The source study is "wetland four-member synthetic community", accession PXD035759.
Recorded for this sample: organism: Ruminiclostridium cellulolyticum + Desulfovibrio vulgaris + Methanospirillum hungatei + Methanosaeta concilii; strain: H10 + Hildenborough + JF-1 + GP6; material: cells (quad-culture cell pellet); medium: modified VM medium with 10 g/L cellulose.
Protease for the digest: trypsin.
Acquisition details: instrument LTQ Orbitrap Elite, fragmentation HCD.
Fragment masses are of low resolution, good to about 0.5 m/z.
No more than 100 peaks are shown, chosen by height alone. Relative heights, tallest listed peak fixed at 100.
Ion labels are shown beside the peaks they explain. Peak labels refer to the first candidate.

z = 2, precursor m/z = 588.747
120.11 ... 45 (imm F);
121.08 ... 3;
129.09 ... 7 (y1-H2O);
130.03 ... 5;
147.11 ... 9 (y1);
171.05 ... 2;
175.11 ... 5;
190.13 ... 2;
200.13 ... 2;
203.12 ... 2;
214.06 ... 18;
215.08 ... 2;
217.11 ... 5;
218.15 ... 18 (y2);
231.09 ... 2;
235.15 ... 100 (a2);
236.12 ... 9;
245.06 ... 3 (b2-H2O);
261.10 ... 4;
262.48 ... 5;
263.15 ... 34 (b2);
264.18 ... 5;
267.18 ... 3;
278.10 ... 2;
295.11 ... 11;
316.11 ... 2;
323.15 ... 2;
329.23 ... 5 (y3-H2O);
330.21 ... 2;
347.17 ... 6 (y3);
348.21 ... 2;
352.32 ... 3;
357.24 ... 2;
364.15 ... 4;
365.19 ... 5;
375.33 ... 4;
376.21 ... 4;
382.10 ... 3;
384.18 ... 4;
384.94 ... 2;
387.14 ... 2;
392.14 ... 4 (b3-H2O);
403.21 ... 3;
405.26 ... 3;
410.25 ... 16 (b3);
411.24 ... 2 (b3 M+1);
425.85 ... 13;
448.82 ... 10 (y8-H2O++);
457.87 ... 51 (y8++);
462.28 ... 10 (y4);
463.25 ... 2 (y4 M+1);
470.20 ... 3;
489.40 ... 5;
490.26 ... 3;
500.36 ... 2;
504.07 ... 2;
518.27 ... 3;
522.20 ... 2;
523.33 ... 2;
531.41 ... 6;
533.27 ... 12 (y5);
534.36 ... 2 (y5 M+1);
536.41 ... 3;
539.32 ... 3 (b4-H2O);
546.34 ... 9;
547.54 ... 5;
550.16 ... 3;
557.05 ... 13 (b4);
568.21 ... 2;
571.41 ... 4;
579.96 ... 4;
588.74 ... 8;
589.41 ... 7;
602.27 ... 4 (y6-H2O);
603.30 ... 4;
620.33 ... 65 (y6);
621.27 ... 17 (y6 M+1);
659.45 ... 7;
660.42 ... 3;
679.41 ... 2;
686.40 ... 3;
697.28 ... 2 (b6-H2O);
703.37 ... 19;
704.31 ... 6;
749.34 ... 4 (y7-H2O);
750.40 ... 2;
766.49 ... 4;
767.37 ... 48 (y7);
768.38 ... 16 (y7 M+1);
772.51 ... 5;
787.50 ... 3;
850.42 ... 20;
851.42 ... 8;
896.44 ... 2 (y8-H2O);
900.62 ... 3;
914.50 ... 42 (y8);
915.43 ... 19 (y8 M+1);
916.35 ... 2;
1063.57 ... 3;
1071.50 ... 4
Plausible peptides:
1. DFFM(+15.99)SADEAK | near certain, 99%
Explained intensity: 65%
Backbone bonds with an ion: 8 of 9
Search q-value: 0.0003
From protein: ATP-dependent Clp protease proteolytic subunit (clpP, B8I8F5)
Organism: Ruminiclostridium cellulolyticum
Observed mass: 1175.479 Da